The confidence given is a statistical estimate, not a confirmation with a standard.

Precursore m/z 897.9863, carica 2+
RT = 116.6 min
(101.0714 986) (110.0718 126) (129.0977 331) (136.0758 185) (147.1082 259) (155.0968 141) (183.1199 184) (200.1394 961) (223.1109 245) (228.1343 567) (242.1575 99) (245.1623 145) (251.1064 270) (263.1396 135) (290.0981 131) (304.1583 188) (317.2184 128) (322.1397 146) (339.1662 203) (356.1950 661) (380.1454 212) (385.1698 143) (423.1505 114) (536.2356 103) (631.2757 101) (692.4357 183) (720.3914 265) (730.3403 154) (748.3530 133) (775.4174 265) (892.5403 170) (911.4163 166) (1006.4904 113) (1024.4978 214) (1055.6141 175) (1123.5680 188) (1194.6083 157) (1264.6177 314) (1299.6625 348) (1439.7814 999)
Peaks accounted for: y3 +AVK = 317.2184 | y6 +YLV = 692.4357 | y8 +TV = 892.5403 | y9 +Y = 1055.6141 | y13 = 1439.7814 | y13++ = 720.3914 | b2 +NL = 228.1343 | b3 +Q = 356.1950 | y14-H2O++ = 775.4174 | b3-NH3 = 339.1662 | a2 = 200.1394 | int(VY) = 263.1396 | int(PGTE) = 385.1698 | immonium Q = 101.0714 | immonium Y = 136.0758
Interpretation: NLQPGTEYTVYLVAVK
Match probability: 0.90
Alternatives: -
PTMs: none
Precursor error: +0.9 ppm
Intensity explained: 57%
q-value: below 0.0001
Species: Gallus gallus

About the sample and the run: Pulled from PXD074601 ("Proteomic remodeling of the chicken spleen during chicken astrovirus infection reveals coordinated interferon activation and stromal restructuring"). Biological source: Gallus gallus. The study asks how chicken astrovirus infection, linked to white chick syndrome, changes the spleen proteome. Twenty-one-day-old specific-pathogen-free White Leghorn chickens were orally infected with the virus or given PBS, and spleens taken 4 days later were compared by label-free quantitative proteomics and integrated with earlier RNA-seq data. Recorded for this sample: strain: specific-pathogen-free White Leghorn; material: spleen; time: 4 days post-infection. The digestion used trypsin. The instrument was Q Exactive.